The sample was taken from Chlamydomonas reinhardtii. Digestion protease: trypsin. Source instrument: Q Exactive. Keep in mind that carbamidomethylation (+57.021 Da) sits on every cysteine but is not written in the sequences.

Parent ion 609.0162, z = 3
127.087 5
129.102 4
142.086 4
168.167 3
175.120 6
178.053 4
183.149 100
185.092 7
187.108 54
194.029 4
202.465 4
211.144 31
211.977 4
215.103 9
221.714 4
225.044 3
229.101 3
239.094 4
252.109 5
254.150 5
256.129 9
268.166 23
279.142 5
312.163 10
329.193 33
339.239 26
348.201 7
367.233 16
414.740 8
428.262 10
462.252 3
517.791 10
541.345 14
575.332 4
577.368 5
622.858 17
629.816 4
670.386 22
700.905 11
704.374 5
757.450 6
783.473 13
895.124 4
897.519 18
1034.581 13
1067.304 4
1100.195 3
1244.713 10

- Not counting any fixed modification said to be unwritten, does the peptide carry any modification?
  The answer is no.

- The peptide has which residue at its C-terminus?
  R, arginine.

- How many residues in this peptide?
  The peptide is 17 residues long.

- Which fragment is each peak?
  {"y(1)": 175.120, "int. PI-CO": 183.149, "a(2)": 187.108, "int. PI": 211.144, "b(2)": 215.103, "int. HN": 252.109, "int. GVP": 254.150, "int. PIG": 268.166, "y(3)-NH3": 312.163, "y(3)": 329.193, "int. PIH": 348.201, "int. VPIG": 367.233, "y(4)": 428.262, "y(9)^2": 517.791, "y(5)": 541.345, "int. PIHNI": 575.332, "int. PIGVPI": 577.368, "y(11)^2": 622.858, "y(6)": 670.386, "y(13)^2": 700.905, "int. PIHNIE": 704.374, "y(14)^2": 757.450, "y(7)": 783.473, "y(8)": 897.519, "y(9)": 1034.581, "y(11)": 1244.713}

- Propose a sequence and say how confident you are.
  DVPIGVPIHNIELVPGR
Est. probability: 0.99

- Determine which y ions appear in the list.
  y1, y3, y4, y5, y6, y7, y8, y9, y11, y13 and y14.

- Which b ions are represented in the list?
  b2.

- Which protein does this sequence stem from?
  Uncharacterized protein (CHLRE_07g348850v5, A0A2K3DL58), residues 212 to 228.

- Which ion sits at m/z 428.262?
  Identity of m/z 428.262: y(4) - the last 4 residues (VPGR), charge 1+.